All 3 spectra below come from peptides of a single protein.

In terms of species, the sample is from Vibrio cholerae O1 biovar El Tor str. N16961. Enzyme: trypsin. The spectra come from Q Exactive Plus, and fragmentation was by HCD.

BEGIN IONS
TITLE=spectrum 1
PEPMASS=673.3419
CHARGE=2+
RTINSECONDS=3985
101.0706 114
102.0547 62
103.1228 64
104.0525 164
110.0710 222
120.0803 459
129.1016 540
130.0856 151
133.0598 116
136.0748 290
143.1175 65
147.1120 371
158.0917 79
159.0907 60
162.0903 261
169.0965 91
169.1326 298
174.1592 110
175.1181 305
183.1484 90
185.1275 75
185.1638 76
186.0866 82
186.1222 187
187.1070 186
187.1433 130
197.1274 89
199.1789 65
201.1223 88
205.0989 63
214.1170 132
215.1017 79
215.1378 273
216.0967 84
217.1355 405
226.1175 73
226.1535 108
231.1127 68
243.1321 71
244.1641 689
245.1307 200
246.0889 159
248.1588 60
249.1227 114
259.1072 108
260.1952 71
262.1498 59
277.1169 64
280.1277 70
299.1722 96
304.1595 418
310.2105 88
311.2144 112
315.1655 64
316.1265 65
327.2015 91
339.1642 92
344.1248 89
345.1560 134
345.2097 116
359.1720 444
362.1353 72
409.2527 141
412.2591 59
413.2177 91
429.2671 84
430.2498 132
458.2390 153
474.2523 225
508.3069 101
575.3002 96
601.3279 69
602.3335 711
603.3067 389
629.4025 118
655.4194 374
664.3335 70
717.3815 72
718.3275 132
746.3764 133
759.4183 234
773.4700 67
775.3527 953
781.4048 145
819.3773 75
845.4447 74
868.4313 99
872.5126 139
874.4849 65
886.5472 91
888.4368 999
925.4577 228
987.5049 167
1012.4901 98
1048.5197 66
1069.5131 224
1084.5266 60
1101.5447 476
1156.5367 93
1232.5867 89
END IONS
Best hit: IMNVLGDAIDER [almost certain]
Matched peaks:
imm E	102.0547
imm M	104.0525
y1-NH3	158.0917
y1	175.1181
a2	217.1355
b2	245.1307
y2	304.1595
int(NVL)	327.2015
int(MNV)	345.1560
b3	359.1720
b4	458.2390
y5	603.3067
p-H2O++	664.3335
y6	718.3275
y7	775.3527
y8	888.4368
y9	987.5049
y10-NH3	1084.5266
y10	1101.5447
y11	1232.5867

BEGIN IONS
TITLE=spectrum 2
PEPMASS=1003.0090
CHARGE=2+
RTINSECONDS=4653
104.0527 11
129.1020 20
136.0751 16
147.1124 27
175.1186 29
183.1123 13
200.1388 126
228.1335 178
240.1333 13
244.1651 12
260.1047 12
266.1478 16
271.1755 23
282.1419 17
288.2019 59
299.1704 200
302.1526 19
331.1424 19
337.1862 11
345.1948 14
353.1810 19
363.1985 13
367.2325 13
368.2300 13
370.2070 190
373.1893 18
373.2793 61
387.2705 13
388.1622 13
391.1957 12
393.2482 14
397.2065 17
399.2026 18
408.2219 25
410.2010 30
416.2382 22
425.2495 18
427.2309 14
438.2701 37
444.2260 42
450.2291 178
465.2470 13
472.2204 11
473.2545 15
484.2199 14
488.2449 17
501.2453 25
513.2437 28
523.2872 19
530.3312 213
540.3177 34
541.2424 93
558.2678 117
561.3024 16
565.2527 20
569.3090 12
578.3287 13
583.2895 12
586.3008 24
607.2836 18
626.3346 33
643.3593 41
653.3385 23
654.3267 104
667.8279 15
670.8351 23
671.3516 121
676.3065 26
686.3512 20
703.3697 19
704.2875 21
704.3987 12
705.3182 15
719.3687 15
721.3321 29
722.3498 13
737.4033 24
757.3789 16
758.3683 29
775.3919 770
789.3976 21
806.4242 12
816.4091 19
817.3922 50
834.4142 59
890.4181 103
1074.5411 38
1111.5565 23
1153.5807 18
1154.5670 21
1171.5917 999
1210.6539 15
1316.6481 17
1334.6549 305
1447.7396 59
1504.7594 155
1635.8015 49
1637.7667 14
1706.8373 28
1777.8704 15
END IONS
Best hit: NIAAMGLYPAIDPLDSTSR [almost certain]
Matched peaks:
imm M	104.0527
imm Y	136.0751
y1	175.1186
a2	200.1388
b2	228.1335
int(AMG)	260.1047
a3	271.1755
b3-NH3	282.1419
b3	299.1704
int(MGL)	302.1526
int(AAMG)	331.1424
b4-NH3	353.1810
y3	363.1985
b4	370.2070
int(AMGL)	373.1893
int(PAID)	397.2065
y4	450.2291
a5	473.2545
b5-NH3	484.2199
b5	501.2453
b6-NH3	541.2424
b6	558.2678
y5	565.2527
y11++	586.3008
a7	643.3593
b7-H2O	653.3385
b7-NH3	654.3267
y12++	667.8279
b7	671.3516
y7-H2O	757.3789
y7-NH3	758.3683
y7	775.3919
a8	806.4242
b8-H2O	816.4091
b8-NH3	817.3922
b8	834.4142
y8	890.4181
y10	1074.5411
y11-H2O	1153.5807
y11-NH3	1154.5670
y11	1171.5917
y12-H2O	1316.6481
y12	1334.6549
y13	1447.7396
y14	1504.7594
y15	1635.8015
y16	1706.8373
y17	1777.8704

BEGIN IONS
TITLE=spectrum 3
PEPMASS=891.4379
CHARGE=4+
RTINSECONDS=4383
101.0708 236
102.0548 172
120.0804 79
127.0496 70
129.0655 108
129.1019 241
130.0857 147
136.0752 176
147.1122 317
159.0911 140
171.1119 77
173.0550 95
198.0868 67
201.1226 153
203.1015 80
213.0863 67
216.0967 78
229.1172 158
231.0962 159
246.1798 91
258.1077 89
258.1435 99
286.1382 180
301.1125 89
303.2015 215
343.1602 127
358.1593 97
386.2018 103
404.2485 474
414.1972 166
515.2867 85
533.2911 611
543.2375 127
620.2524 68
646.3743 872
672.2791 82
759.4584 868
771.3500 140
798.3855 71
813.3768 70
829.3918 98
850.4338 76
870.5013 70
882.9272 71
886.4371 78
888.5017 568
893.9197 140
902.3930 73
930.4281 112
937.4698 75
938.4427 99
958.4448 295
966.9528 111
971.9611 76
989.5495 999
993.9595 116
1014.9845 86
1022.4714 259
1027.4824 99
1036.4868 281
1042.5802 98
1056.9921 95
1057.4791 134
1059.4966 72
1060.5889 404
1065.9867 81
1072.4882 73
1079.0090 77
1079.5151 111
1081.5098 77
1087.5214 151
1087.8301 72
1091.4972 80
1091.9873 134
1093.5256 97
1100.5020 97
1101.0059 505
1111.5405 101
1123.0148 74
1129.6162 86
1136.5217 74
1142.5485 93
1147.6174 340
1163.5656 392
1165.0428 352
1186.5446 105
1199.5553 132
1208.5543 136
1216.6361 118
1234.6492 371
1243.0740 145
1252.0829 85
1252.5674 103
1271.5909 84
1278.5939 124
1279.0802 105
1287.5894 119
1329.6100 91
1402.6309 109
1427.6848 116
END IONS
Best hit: GDIGAEEVYSIHRPAPSYEEQSSATELLETGVK [almost certain]
Matched peaks:
imm Q	101.0708
imm E	102.0548
int(GA)	129.0655
y1-H2O	129.1019
y1-NH3	130.0857
imm Y	136.0752
y1	147.1122
int(IG)	171.1119
b2	173.0550
int(QS-H2O)	198.0868
int(SI)	201.1226
int(TE-CO)	203.1015
int(TE-H2O)	213.0863
int(QS)	216.0967
int(DI)	229.1172
int(TE)	231.0962
y2	246.1798
int(EQ)	258.1077
a3	258.1435
b3	286.1382
y3	303.2015
b4	343.1602
int(EEV)	358.1593
a5	386.2018
y4	404.2485
b5	414.1972
y5	533.2911
b6	543.2375
y6	646.3743
b7	672.2791
y7	759.4584
b8	771.3500
b15++	798.3855
y8	888.5017
b18++	971.9611
y9	989.5495
b19-H2O++	1027.4824
b19++	1036.4868
y10-H2O	1042.5802
y10	1060.5889
b20++	1101.0059
y11-H2O	1129.6162
y11	1147.6174
b21++	1165.0428
b22-H2O++	1199.5553
b22++	1208.5543
y12-H2O	1216.6361
y12	1234.6492
b23-H2O++	1243.0740
b12	1271.5909
b24-NH3++	1279.0802
b24++	1287.5894
b26++	1402.6309
b13	1427.6848

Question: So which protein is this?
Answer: ATP synthase subunit beta (atpD, Q9KNH5).

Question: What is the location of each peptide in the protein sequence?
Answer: IMNVLGDAIDER (88-99), GDIGAEEVYSIHRPAPSYEEQSSATELLETGVK (100-132), NIAAMGLYPAIDPLDSTSR (332-350).

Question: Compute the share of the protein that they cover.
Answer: 14%, that is 64 of 467 residues.